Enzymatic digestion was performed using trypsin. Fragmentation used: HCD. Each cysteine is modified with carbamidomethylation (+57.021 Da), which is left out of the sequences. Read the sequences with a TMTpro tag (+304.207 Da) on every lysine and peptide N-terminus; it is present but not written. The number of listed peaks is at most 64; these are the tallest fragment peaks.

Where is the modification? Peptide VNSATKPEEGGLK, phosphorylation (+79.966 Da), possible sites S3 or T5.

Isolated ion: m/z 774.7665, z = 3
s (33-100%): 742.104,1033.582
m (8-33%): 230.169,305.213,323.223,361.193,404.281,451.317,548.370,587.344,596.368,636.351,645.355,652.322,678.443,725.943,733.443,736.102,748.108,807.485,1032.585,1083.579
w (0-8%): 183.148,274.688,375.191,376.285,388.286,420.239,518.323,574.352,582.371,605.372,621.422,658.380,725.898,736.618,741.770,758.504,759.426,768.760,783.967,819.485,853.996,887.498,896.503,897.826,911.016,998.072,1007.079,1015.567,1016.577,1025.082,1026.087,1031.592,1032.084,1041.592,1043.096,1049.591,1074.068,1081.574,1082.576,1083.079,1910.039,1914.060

The peptide is VNS(+79.97)ATKPEEGGLK; the site is S3. With the modification on S3 there is a fit to y9++ at 783.967 and y10++ at 819.485; with it on T5 there is not.

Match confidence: very high, 99%
Fragment assignments: tag ion = 305.213, a1 = 376.285, b1 = 404.281, y1 = 451.317, b2 = 518.323, b3-H3PO4 = 587.344, b6-H3PO4++ = 596.368, y3 = 621.422, b6-H2O++ = 636.351, b6++ = 645.355, b4-H3PO4 = 658.380, y4 = 678.443, y8++ = 733.443, precursor-H3PO4+++ = 742.104, b5-H3PO4 = 759.426, precursor-H2O+++ = 768.760, y9++ = 783.967, y5 = 807.485, y10++ = 819.485, y11-H3PO4++ = 853.996, b12-H3PO4++ = 887.498, y12-H3PO4++ = 911.016, y7-H2O = 1015.567, y7-H2O M+1 = 1016.577, y7 = 1033.582